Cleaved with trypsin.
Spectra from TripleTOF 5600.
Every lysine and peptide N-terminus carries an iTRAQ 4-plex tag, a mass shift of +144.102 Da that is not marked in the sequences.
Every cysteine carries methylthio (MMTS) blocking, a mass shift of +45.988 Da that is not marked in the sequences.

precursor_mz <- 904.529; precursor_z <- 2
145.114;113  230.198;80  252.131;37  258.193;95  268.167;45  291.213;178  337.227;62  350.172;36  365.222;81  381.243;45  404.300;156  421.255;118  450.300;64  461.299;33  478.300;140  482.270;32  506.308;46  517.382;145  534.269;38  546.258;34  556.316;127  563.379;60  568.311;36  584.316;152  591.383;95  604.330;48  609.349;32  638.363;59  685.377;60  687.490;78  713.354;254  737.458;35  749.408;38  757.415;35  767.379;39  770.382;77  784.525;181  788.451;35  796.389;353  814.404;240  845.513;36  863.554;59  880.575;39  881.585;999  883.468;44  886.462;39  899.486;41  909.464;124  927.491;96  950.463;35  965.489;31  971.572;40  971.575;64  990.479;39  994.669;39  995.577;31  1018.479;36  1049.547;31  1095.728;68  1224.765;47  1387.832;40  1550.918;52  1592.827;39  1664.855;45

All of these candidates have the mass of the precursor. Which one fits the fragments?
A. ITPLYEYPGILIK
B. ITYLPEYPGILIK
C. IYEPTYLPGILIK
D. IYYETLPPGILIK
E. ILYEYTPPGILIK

Answer: D
The b and y ions that match come to 6 for A, 6 for B, 8 for C, 16 for D and 8 for E.

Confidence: near certain
Interpreted peaks: 881.585 (y7), 796.389 (b5-H2O), 713.354 (b4), 814.404 (b5), 291.213 (y1), 404.300 (y2), 584.316 (b3), 517.382 (y3), 478.300 (internal PPGIL), 556.316 (a3), 421.255 (b2), 927.491 (b6), 591.383 (internal PPGILI), 258.193 (b1), 230.198 (a1), 687.490 (y5), 1095.728 (y9), 1550.918 (y12), 1224.765 (y10), 268.167 (internal PGI), 1387.832 (y11), 994.669 (y8), 252.131 (internal PPG)